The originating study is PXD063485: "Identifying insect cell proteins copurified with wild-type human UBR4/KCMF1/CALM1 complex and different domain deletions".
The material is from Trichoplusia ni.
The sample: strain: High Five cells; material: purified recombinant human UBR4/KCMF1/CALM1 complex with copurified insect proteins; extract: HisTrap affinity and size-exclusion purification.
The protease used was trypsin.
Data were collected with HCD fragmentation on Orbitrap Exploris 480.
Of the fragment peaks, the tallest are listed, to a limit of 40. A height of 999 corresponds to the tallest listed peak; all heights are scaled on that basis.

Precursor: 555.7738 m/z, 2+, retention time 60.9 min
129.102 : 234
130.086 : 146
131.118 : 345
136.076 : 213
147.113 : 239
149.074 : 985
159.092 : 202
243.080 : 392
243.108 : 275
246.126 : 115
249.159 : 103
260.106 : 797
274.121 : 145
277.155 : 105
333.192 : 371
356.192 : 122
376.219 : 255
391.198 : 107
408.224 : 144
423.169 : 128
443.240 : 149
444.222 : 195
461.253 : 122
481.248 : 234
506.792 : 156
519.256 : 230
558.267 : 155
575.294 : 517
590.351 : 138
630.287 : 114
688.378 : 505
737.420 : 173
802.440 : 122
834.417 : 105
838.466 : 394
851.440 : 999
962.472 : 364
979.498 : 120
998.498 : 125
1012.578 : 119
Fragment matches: 147.113 = y1+ +K, 333.192 = y2+ +W, 461.253 = y3+ +Q, 575.294 = y4+ +N, 688.378 = y5+ +L, 851.440 = y6+ +Y, 979.498 = y7+ +Q, 260.106 = b2+ +MQ, 423.169 = b3+ +Y, 129.102 = y1-H2O+, 130.086 = y1-NH3+, 443.240 = y3-H2O+, 444.222 = y3-NH3+, 558.267 = y4-NH3+, 834.417 = y6-NH3+, 962.472 = y7-NH3+, 243.080 = b2-NH3+, 243.108 = NQ internal, 249.159 = YL-CO internal, 277.155 = YL internal, 356.192 = LNQ internal, 391.198 = YLN internal, 519.256 = QYLN internal, 136.076 = Y immonium, 159.092 = W immonium
Call: MQYLNQWK, near certain, 99%
Formula: C51H75N13O13S; Precursor error: +0.2 ppm; Protein's organism: Trichoplusia ni; Precursor neutral mass: 1109.533 Da